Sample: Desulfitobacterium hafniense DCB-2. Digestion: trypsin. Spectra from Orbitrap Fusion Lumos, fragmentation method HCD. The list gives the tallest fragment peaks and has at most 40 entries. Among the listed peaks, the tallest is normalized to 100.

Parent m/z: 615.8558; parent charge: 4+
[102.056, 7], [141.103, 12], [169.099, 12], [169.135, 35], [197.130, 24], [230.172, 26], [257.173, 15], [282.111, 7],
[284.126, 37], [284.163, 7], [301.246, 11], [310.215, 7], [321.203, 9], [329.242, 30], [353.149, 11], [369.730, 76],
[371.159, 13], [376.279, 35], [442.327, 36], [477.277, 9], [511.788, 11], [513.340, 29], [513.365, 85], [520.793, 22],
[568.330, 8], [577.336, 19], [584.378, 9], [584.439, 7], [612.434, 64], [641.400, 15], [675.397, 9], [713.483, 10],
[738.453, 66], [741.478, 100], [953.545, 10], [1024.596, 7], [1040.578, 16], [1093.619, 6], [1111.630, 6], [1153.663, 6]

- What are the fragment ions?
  {"376.279": "y1", "513.340": "y2", "257.173": "y2++", "584.378": "y3", "641.400": "y4", "321.203": "y4++", "738.453": "y5", "369.730": "y5++", "953.545": "y8", "477.277": "y8++", "1040.578": "y9", "520.793": "y9++", "1153.663": "y10", "577.336": "y10++", "675.397": "y12++", "329.242": "b1", "442.327": "b2", "513.365": "b3", "612.434": "b4", "741.478": "b5", "1024.596": "b8", "1111.630": "b9", "511.788": "y9-H2O++", "568.330": "y10-H2O++", "1093.619": "b9-H2O", "301.246": "a1", "584.439": "a4", "713.483": "a5", "141.103": "int(PA-CO)", "169.099": "int(PA)", "169.135": "int(PV-CO)", "197.130": "int(PV)", "284.126": "int(PAD)", "284.163": "int(SPV)", "310.215": "int(PVL)", "371.159": "int(PADS)", "102.056": "Imm-E", "230.172": "intact tag"}

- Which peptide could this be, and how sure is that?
  * (tmt)-VIAVEPADSPVLSGGTPGAHK(tmt) (near certain, 99%)

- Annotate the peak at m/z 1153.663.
  For m/z 1153.663, the assignment is y10: the last 10 residues (LSGGTPGAHK), charge 1+.

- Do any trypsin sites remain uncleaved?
  It has none.

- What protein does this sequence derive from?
  cysteine synthase (Dhaf_1149, B8G0Z3), residues 202 to 222.